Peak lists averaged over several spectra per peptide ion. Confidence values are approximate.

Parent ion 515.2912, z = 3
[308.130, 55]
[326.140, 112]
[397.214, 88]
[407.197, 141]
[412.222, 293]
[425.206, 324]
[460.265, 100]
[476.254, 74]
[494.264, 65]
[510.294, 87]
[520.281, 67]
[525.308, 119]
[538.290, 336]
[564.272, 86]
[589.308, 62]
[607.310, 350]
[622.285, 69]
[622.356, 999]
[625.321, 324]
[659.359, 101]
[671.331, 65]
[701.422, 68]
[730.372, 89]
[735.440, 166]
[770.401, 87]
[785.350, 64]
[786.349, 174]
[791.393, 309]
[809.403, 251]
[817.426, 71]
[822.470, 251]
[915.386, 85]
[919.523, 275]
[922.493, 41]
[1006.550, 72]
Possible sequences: {"HSTVISPSLPIHGAK": "99%"}
Modifications: none; Elemental formula: C69H114N20O20; Intensity explained: 82%; Backbone bonds with an ion: 9 of 14; Order not shown by the fragments: H1-T3, H12-K15
Assigned peaks:
b(3)-H2O 308.130
b(3) 326.140
a(4) 397.214
b(4)-H2O 407.197
y(4) 412.222
b(4) 425.206
y(9)²⁺ 460.265
int. PIHGA 476.254
a(5) 510.294
b(5)-H2O 520.281
y(5) 525.308
b(5) 538.290
b(6)-H2O 607.310
y(6) 622.356
b(6) 625.321
y(7) 735.440
b(8)-H2O 791.393
b(8) 809.403
y(8) 822.470
y(9) 919.523
b(9) 922.493
y(10) 1006.550

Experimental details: The sample originates from Zea mays. Tandem mass spectra were obtained by CID.